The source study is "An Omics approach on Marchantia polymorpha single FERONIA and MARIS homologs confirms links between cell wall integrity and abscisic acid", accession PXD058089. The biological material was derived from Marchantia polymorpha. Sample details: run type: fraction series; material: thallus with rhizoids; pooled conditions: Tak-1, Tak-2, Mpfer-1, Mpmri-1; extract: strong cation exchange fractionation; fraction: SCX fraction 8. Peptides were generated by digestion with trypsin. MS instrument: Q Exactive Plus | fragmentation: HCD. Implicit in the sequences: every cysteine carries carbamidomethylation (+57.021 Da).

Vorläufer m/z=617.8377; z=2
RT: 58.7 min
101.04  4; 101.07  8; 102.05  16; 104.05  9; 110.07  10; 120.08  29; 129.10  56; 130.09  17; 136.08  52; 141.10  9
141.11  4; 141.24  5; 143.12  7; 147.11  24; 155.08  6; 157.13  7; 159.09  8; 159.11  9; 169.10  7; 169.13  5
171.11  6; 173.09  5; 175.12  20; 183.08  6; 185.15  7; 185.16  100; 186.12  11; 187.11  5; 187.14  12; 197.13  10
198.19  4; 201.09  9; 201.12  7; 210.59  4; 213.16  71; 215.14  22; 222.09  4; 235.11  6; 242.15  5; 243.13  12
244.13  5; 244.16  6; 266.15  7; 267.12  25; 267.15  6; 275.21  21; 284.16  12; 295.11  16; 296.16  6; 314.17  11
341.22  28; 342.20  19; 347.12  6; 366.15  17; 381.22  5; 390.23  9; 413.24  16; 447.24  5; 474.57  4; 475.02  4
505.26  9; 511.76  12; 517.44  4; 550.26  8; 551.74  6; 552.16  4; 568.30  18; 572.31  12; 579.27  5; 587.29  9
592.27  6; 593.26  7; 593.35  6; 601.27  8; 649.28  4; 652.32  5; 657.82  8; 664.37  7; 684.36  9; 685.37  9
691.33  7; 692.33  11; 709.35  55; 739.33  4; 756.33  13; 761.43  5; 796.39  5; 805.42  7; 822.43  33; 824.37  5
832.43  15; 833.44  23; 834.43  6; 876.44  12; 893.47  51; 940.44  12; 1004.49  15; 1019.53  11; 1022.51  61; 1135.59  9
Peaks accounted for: 147.11: y1 +K, 275.21: y2 +K, 390.23: y3 +D, 505.26: y4 +D, 652.32: y5 +F, 709.35: y6 +G, 822.43: y7 +L, 893.47: y8 +A, 447.24: y8^2+, 1022.51: y9 +E, 511.76: y9^2+, 1135.59: y10 +L, 568.30: y10^2+, 213.16: b2 +VL, 342.20: b3 +E, 413.24: b4 +A, 129.10: y1-H2O, 130.09: y1-NH3, 691.33: y6-H2O, 876.44: y8-NH3, 1004.49: y9-H2O, 185.16: a2, 143.12: internal-LG-CO, 171.11: internal-LG, 173.09: internal-EA-CO, 183.08: internal-EA-H2O, 201.09: internal-EA, 215.14: internal-LE-CO, 242.15: internal-ALG, 243.13: internal-LE, 244.13: internal-DK, 296.16: internal-LEA-H2O, 314.17: internal-LEA, 102.05: Imm-E, 120.08: Imm-F
Top candidate: VLEALGFDDKK (near certain)
Chemical formula: C56H91N13O18
Theoretical neutral mass: 1233.6605 Da
Explained intensity: 56%
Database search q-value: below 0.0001
From protein: Clp R domain-containing protein (AXG93_1467s1190, A0A176WK36)
Order not fixed by the main ion series: none